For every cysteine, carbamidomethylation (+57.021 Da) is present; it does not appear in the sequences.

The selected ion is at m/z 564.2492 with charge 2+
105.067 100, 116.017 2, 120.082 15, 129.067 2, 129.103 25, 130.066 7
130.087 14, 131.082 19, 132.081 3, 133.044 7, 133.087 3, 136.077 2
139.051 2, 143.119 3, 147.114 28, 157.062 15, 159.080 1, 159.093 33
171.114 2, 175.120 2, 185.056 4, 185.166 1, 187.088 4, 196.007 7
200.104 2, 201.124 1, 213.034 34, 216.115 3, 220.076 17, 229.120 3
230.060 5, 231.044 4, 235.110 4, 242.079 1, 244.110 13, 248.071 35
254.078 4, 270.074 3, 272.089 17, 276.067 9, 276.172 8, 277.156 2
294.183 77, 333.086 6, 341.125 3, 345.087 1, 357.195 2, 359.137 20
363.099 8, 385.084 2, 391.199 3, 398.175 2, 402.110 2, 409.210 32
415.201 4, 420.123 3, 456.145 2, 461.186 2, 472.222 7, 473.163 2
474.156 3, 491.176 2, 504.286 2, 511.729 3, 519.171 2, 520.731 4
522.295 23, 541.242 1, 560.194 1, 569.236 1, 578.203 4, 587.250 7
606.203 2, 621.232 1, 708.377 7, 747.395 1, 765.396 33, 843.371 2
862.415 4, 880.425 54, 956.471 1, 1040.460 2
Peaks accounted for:
y1: 147.114
y2: 294.183
y3: 409.210
y4: 522.295
y5: 708.377
y6: 765.396
y7: 880.425
y8: 1040.460
y8++: 520.731
b2: 248.071
b3: 363.099
b4: 420.123
b5: 606.203
y1-H2O: 129.103
y1-NH3: 130.087
y2-H2O: 276.172
y2-NH3: 277.156
y3-H2O: 391.199
y4-H2O: 504.286
y7-H2O: 862.415
y8-H2O++: 511.729
b2-H2O: 230.060
b3-H2O: 345.087
b4-H2O: 402.110
a2: 220.076
a5: 578.203
int(LN(deam)-CO): 201.124
int(GW-CO): 216.115
int(LN(deam)): 229.120
int(GW): 244.110
int(CD): 276.067
int(CDG): 333.086
int(GWL): 357.195
int(DGW): 359.137
int(WLN(deam)): 415.201
int(DGWL): 472.222
int(CDGW): 519.171
Imm-F: 120.082
Imm-C(cam): 133.044
Imm-W: 159.093
Candidate sequences:
#1 SCDGWLN(deam)FK (very strong)
Modifications: deamidation on N7
Mass error: +7.5 ppm
Share of listed intensity explained: 65%
Bonds covered: 8 of 8
Neutral mass: 1126.484 Da
Residues whose order the peaks leave open: none

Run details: Sample source (organism): Homo sapiens. The sample: method: Q Exactive, LC-MS/MS. Digestion protease: trypsin. The experiment used HCD for fragmentation.